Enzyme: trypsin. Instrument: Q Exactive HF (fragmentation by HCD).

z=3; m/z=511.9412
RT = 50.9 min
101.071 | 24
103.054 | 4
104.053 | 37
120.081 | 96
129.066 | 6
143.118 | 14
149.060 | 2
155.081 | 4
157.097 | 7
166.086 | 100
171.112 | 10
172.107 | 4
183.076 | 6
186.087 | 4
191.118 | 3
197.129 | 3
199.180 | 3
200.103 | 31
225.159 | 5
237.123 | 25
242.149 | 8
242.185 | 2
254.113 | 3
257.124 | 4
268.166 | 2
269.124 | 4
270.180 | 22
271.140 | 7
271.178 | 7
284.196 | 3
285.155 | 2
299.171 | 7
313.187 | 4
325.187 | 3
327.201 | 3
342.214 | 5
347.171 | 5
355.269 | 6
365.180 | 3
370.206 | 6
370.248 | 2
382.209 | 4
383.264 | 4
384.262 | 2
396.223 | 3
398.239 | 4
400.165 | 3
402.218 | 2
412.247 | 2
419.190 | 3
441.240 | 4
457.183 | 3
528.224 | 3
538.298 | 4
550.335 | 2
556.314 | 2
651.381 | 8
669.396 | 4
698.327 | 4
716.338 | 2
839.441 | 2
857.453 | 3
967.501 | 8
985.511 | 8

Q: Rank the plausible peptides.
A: VGIIGAGTMGAGIAQAF
Estimated confidence: 99%
Could also be: none close

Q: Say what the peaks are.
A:
166.086  y1
237.123  y2
365.180  y3
157.097  b2
270.180  b3
383.264  b4
669.396  b8
857.453  b10
985.511  b12
347.171  y3-H2O
419.190  y4-NH3
550.335  b7-H2O
651.381  b8-H2O
839.441  b10-H2O
967.501  b12-H2O
242.185  a3
355.269  a4
129.066  int(GA)
143.118  int(GI-CO)
171.112  int(GI)
172.107  int(AQ-CO)
186.087  int(GAG)
200.103  int(AQ)
242.149  int(IGA)
271.140  int(AQA)
284.196  int(GII)
299.171  int(IGAG)
313.187  int(IAQ)
370.206  int(GIAQ)
101.071  immonium Q
104.053  immonium M
120.081  immonium F